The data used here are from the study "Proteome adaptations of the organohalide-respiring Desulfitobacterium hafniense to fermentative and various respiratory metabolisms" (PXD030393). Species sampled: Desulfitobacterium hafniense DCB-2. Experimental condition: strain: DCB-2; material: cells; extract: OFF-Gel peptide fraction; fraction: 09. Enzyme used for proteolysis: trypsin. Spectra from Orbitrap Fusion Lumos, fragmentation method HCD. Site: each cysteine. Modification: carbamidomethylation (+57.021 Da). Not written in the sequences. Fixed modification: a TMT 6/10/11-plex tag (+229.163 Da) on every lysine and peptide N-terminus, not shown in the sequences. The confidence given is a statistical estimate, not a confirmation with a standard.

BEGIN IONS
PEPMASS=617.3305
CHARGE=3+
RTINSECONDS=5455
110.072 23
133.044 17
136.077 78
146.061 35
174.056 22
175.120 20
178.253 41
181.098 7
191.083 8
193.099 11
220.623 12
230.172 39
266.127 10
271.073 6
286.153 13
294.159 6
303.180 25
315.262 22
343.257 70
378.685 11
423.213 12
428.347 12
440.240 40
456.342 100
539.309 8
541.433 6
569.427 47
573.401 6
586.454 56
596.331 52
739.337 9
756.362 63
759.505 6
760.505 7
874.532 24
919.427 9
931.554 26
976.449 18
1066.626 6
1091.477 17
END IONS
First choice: IILW[+3.9949]DGYCGVHQR (strong)
Mods: oxidation to kynurenine on W4
Molecular formula: C80[13C]4H129N22[15N]O22S
Theoretical neutral mass: 1848.9508 Da
Precursor error: +10.2 ppm
Intensity explained: 79%
Backbone bonds with an ion: 12 of 12
Protein: Quinolinate synthase (nadA, B8FY93)
Taxon: Desulfitobacterium hafniense
Measured neutral mass: 1848.970 Da
Residues the ladder does not order: none
Peak annotations: 175.120 -> y1, 303.180 -> y2, 440.240 -> y3, 220.623 -> y3(2+), 539.309 -> y4, 596.331 -> y5, 756.362 -> y6, 378.685 -> y6(2+), 919.427 -> y7, 976.449 -> y8, 1091.477 -> y9, 343.257 -> b1, 456.342 -> b2, 569.427 -> b3, 759.505 -> b4, 874.532 -> b5, 931.554 -> b6, 286.153 -> y2-NH3, 423.213 -> y3-NH3, 739.337 -> y6-NH3, 315.262 -> a1, 428.347 -> a2, 541.433 -> a3, 266.127 -> internal HQ, 294.159 -> internal GVH, 110.072 -> Imm-H, 133.044 -> Imm-C(cam), 136.077 -> Imm-Y, 230.172 -> tag ion